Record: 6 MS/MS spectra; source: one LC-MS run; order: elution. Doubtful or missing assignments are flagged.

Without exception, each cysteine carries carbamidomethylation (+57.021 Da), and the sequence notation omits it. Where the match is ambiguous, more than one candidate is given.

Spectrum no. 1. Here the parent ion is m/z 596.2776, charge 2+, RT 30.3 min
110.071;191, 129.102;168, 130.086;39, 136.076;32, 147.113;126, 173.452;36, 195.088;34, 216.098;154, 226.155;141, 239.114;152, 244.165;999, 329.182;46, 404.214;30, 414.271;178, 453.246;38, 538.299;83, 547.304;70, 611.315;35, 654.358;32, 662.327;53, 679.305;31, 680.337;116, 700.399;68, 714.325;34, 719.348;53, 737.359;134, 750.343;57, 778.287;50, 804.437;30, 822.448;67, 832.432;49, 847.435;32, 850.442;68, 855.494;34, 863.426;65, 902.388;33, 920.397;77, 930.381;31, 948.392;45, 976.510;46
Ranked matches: unknown

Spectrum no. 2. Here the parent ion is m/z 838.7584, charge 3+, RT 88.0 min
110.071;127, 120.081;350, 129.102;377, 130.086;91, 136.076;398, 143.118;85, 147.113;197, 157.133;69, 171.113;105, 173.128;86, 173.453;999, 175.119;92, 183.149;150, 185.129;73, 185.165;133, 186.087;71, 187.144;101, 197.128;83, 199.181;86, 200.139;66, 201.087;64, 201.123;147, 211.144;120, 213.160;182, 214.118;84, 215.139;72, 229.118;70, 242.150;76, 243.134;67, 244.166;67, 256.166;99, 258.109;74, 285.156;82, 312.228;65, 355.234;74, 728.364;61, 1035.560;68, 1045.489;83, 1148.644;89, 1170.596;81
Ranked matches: no reliable match

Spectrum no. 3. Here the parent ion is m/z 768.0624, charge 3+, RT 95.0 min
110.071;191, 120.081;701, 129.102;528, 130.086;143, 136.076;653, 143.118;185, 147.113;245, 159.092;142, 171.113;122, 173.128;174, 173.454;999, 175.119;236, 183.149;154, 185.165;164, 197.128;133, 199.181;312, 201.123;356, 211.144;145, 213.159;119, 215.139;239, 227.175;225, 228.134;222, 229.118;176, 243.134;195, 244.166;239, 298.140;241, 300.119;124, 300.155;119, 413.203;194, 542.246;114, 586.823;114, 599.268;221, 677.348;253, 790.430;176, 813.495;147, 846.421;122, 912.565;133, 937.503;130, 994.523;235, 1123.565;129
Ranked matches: no peptide assigned

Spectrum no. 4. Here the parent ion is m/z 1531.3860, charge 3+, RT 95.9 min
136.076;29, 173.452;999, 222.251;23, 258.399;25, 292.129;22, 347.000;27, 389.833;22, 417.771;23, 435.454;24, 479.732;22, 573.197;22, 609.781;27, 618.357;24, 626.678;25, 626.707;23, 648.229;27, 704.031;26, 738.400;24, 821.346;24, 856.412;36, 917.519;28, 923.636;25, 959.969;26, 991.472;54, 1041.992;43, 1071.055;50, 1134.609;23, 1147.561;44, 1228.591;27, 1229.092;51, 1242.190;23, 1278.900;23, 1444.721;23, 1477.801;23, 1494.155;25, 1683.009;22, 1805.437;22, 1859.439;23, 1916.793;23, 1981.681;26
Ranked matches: unassigned

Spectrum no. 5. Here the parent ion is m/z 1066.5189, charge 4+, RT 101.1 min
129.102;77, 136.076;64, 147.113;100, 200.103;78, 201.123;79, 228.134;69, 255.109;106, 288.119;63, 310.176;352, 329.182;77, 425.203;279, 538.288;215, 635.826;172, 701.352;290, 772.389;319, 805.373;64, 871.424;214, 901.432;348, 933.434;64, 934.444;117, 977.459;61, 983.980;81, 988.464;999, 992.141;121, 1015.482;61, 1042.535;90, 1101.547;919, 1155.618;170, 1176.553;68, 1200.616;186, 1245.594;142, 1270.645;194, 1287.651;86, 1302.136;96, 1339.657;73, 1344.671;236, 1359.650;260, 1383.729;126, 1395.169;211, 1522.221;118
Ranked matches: none found

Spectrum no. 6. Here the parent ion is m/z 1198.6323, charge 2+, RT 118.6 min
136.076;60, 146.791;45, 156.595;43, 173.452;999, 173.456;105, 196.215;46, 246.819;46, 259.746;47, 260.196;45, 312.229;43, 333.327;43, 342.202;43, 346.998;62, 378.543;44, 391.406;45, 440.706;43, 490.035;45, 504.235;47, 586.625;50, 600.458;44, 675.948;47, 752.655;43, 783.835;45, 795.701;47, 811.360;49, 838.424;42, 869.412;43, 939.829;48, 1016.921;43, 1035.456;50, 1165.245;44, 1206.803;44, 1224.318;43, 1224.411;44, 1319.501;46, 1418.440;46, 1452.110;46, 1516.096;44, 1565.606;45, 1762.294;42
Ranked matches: unidentified

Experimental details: Species in the dataset: Sulfurospirillum multivorans and Sulfurospirillum cavolei NBRC 109482. Proteomics of Sulfurospirillum multivorans and Sulfurospirillum cavolei to study fermentative hydrogen production. Cells were grown on pyruvate alone (fermentation) or pyruvate with fumarate as electron acceptor (respiration), and their proteomes were compared to identify the hydrogenase and enzymes involved in fermentation. The proteins underwent trypsin digestion. The instrument was Orbitrap Fusion, and the fragmentation method was HCD.